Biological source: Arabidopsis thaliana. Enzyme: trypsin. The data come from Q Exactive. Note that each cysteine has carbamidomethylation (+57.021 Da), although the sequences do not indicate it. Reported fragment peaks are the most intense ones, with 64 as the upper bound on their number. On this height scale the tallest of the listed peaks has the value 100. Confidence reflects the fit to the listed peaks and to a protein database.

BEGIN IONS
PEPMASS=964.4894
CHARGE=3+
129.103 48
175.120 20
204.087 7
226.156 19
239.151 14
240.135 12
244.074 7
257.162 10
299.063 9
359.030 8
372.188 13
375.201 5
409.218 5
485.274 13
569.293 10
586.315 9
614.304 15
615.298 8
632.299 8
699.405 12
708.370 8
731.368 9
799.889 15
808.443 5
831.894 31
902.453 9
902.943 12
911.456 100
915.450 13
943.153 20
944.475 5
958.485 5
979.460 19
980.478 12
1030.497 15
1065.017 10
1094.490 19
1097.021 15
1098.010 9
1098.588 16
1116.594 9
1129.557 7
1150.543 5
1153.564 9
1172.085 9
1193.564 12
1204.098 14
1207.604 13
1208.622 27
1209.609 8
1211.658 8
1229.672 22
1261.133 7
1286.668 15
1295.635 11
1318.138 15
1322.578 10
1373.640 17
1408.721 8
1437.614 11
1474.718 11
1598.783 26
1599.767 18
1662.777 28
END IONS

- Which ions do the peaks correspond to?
  175.120: y1 +R, 375.201: y3 +AE, 632.299: y5 +QE, 731.368: y6 +V, 979.460: y8 +TM[Oxidation], 1094.490: y9 +D, 1193.564: y10 +V, 1322.578: y11 +E, 1437.614: y12 +D, 1662.777: y14 +PK, 831.894: y14++, 1097.021: y20++, 1153.564: y21++ +I, 1204.098: y22++ +T, 1318.138: y24++ +DI, 257.162: b2 +KQ, 372.188: b3 +D, 485.274: b4 +I, 586.315: b5 +T, 699.405: b6 +I, 1116.594: b11, 1229.672: b12 +L, 915.450: y8-CH4SO, 1129.557: y10-CH4SO, 799.889: y14-CH4SO++, 1172.085: y22-CH4SO++, 1373.640: y25-NH3++, 239.151: b2-H2O, 240.135: b2-NH3, 569.293: b5-NH3, 1098.588: b11-H2O, 1211.658: b12-H2O, 943.153: parent-CH4SO+++, 958.485: parent-H2O+++, 226.156: int. PK

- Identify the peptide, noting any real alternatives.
    KQDITITGASTLPKDEVDTM[Oxidation]VQEAER | high

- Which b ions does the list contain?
  b2, b3, b4, b5, b6, b11 and b12.

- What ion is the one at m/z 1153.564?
  Assignment for m/z 1153.564: y21++, i.e. the last 21 residues (ITGASTLPKDEVDTMVQEAER), charge 2+.

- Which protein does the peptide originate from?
  Heat shock 70 kDa protein 7, chloroplastic (HSP70-7, Q9LTX9), residues 567 to 592 (shared; other genes: 2).